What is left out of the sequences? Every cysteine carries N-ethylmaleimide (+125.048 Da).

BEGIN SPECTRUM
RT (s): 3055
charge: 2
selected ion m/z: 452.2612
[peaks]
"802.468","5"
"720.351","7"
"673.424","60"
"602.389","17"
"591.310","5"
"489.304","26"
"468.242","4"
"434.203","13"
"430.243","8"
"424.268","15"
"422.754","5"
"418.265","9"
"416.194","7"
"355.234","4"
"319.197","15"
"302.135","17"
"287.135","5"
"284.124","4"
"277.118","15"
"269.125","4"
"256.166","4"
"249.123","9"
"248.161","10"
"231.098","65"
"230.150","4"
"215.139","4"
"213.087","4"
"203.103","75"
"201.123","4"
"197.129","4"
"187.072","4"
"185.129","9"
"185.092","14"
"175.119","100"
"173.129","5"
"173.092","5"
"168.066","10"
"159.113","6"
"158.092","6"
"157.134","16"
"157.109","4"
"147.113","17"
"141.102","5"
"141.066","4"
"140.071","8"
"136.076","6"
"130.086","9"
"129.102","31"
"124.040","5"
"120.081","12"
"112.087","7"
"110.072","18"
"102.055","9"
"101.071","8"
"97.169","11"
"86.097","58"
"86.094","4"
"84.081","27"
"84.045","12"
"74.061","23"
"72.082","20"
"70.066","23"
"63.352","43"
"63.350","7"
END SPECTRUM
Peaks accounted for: 147.113 (y(1) +K), 248.161 (y(2) +T), 319.197 (y(3) +A), 418.265 (y(4) +V), 489.304 (y(5) +A), 602.389 (y(6) +I), 673.424 (y(7) +A), 802.468 (y(8) +E), 231.098 (b(2) +TE), 302.135 (b(3) +A), 129.102 (y(1)-18), 130.086 (y(1)-17), 230.150 (y(2)-18), 201.123 (y(4)-17^2+), 213.087 (b(2)-18), 284.124 (b(3)-18), 468.242 (b(5)-18), 74.061 (a(1)), 203.103 (a(2)), 157.134 (internal AI-28), 173.092 (internal AT), 185.129 (internal AI), 256.166 (internal AIA), 355.234 (internal AIAV), 72.082 (imm V), 84.045 (imm E-18), 84.081 (imm K-17), 86.097 (imm L/I), 102.055 (imm E)
Assignment: TEAIAVATK (confidence 0.99)
Mods: none | Molecular formula: C39H70N10O14 | Bond coverage: 8 of 8 | Protein match: Survival of motor neuron-related-splicing factor 30 (Tdrd3, Q9VUH8) | Location: 222-230 | Taxon: Drosophila melanogaster | Order not shown by the fragments: none

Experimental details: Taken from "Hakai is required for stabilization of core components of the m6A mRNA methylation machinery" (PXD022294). The analysed material came from Drosophila melanogaster. Sample conditions: strain: S2R+; material: cells; genotype: control knockdown (lacZ dsRNA). Enzyme: trypsin. Note that the data were acquired on Q Exactive Plus with HCD fragmentation.